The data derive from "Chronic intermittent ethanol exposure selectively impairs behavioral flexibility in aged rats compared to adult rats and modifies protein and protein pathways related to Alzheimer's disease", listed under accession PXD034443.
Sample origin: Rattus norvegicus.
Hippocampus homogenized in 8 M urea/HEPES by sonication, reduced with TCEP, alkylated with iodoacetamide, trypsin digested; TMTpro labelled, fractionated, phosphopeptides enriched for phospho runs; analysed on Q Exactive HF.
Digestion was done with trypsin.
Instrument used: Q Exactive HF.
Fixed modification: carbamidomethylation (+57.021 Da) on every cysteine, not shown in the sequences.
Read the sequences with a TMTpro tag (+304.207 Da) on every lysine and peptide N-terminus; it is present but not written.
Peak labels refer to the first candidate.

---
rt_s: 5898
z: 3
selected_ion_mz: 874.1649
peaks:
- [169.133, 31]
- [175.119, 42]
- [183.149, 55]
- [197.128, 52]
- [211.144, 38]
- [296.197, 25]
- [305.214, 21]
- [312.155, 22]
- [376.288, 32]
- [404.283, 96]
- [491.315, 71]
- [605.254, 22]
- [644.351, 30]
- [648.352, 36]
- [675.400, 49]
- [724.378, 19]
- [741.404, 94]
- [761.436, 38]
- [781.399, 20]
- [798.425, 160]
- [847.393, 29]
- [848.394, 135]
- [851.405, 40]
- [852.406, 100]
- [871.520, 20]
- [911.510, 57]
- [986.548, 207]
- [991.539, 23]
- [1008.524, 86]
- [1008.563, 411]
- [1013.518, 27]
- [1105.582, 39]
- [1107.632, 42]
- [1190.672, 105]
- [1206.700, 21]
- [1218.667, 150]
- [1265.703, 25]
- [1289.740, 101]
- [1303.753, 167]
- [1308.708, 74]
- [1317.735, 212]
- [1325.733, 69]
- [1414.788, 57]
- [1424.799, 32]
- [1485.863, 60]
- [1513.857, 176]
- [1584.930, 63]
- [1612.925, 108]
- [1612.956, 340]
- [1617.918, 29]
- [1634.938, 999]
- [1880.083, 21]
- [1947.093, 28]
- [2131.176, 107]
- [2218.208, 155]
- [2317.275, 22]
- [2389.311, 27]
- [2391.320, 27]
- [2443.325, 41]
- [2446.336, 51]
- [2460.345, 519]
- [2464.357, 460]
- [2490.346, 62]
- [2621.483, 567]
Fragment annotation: 1008.563 y10 | 1612.956 y16 | 1317.735 b10 | 1513.857 b12 | 1303.753 y13 | 798.425 y8 | 1218.667 b9 | 1612.925 b13 | 1190.672 a9 | 1289.740 a10 | 404.283 b1 | 741.404 y7 | 1008.524 b7 | 491.315 b2 | 1584.930 a13 | 1485.863 a12 | 1414.788 b11 | 911.510 y9 | 675.400 b4 | 1107.632 y11 | 175.119 y1 | 1105.582 b8 | 376.288 a1 | 644.351 y6 | 296.197 int. VPV | 991.539 y10-NH3 | 1206.700 y12 | 1880.083 b16 | 305.214 whole tag | 781.399 y8-NH3 | 871.520 b6 | 724.378 y7-NH3
Sequence: VSPSPVDPIVPVVPIGPPPAGFR + a sodium ion in place of a proton (+21.982 Da) (site open) (90%)
Protein's organism: Rattus norvegicus | Measured neutral mass: 2619.473 Da